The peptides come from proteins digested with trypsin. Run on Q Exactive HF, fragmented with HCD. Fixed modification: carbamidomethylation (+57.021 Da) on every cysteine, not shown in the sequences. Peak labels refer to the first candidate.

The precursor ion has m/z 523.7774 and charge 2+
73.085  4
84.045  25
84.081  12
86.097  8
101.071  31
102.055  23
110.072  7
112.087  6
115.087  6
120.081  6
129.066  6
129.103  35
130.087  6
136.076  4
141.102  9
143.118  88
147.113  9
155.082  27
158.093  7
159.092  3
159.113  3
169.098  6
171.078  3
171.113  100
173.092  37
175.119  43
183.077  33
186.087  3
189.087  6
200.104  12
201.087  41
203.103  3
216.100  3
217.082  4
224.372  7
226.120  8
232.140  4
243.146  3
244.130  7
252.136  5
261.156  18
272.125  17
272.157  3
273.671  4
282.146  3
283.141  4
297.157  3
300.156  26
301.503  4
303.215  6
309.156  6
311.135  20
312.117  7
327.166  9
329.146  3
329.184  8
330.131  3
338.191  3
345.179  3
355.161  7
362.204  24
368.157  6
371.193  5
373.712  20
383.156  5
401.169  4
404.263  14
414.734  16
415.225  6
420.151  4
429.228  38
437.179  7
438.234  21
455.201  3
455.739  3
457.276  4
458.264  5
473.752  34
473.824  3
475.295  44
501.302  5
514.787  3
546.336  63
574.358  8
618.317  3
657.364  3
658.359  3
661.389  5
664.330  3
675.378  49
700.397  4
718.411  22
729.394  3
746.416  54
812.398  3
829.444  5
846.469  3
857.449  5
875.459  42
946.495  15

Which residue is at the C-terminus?
Lysine (K)

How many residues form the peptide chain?
The peptide has 10 residues.

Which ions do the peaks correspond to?
mz,ion
147.11,y1
261.16,y2
362.20,y3
574.36,y5
661.39,y6
718.41,y7
846.47,y8
201.09,b2
329.15,b3
129.10,y1-H2O
130.09,y1-NH3
243.15,y2-H2O
244.13,y2-NH3
345.18,y3-NH3
457.28,y4-H2O
458.26,y4-NH3
700.40,y7-H2O
829.44,y8-NH3
414.73,y8-H2O++
415.23,y8-NH3++
183.08,b2-H2O
311.14,b3-H2O
312.12,b3-NH3
368.16,b4-H2O
102.06,a1
173.09,a2
329.18,internal LTN
84.05,immonium E-H2O
84.08,immonium K-NH3
86.10,immonium L/I
101.07,immonium Q

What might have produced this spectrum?
1) EAQGSVLTNK (0.99)

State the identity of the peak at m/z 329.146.
The ion at m/z 329.146 is b3, corresponding to the first 3 residues (EAQ), charge 1+.

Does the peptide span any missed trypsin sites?
It has none.

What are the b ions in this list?
b2 and b3.